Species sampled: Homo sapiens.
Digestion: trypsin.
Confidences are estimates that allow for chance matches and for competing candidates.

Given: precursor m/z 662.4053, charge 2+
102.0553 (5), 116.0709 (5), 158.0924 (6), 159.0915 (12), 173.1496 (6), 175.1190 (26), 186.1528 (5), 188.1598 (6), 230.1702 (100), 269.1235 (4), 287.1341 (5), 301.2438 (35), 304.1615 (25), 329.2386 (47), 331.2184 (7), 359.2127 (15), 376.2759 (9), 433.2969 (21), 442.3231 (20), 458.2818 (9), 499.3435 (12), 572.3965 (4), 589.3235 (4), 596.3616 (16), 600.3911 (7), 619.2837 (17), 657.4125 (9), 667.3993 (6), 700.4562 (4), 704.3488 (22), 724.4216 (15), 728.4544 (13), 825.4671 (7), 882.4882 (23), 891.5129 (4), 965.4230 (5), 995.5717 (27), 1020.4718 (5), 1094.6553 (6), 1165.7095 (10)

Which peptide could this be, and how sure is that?
[TMT6plex]-VLGTGAYGK[TMT6plex]
Match confidence: very high, 99%

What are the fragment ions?
230.1702: tag ion
329.2386: b1
301.2438: a1
995.5717: y8
882.4882: y7
433.2969: y2
442.3231: b2
596.3616: y3
724.4216: y5
728.4544: b6
499.3435: b3
657.4125: b5
376.2759: y1
825.4671: y6
600.3911: b4
667.3993: y4
287.1341: internal-GTGA
572.3965: a4
891.5129: b7
700.4562: a6

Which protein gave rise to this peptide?
Ribosomal protein S6 kinase alpha-4 (RPS6KA4, O75676), residues 38 to 46 (shared; other genes: 1).

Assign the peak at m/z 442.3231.
m/z 442.3231: b2, the first 2 residues (VL), charge 1+.

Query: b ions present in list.
b1, b2, b3, b4, b5, b6 and b7.